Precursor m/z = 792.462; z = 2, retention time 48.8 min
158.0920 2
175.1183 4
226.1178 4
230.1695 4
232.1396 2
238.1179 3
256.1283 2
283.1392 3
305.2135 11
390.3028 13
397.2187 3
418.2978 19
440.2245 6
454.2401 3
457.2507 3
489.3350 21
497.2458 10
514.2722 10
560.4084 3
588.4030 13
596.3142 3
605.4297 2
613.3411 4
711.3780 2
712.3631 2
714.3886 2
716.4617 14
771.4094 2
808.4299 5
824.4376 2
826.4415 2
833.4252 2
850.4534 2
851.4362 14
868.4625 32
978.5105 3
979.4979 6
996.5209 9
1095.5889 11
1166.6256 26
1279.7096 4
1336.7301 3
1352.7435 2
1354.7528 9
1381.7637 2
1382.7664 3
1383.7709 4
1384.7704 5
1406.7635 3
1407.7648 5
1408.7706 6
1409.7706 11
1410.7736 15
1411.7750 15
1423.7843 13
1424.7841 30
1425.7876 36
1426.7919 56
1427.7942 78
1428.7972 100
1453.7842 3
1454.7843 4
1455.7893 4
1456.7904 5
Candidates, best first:
1. [TMTpro]-IAVQPGTVGPQGR	confident
Modified residues: a TMTpro tag on the N-terminus | Monoisotopic mass: 1582.9116 Da | Share of listed intensity explained: 36% | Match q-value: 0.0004 | Protein match: Collagen alpha-2(IV) chain (COL4A2, P08572)
Ion assignments:
y1-NH3: 158.0920
y1: 175.1183
y2: 232.1396
internal PGT-H2O: 238.1179
internal PGT: 256.1283
internal QPG: 283.1392
intact tag: 305.2135
a1: 390.3028
b1: 418.2978
y4-NH3: 440.2245
y4: 457.2507
b2: 489.3350
y5-NH3: 497.2458
y5: 514.2722
a3: 560.4084
b3: 588.4030
y6-NH3: 596.3142
y6: 613.3411
y7: 714.3886
b4: 716.4617
y8: 771.4094
y9-H2O: 850.4534
y9-NH3: 851.4362
y9: 868.4625
y10-H2O: 978.5105
y10-NH3: 979.4979
y10: 996.5209
y11: 1095.5889
y12: 1166.6256

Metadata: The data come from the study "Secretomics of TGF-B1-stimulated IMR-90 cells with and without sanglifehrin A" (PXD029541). In terms of species, the sample is from Homo sapiens. Conditioned medium (secretome) of IMR-90 fibroblasts; trypsin digestion, TMT labelling, pooling and fractionation; LC-MS/MS on an Orbitrap Fusion Lumos. Sample details: strain: IMR-90; material: lung fibroblast culture supernatant (secretome); method: TMT multiplexed, Orbitrap Fusion Lumos; extract: tryptic peptides. Digestion was done with trypsin.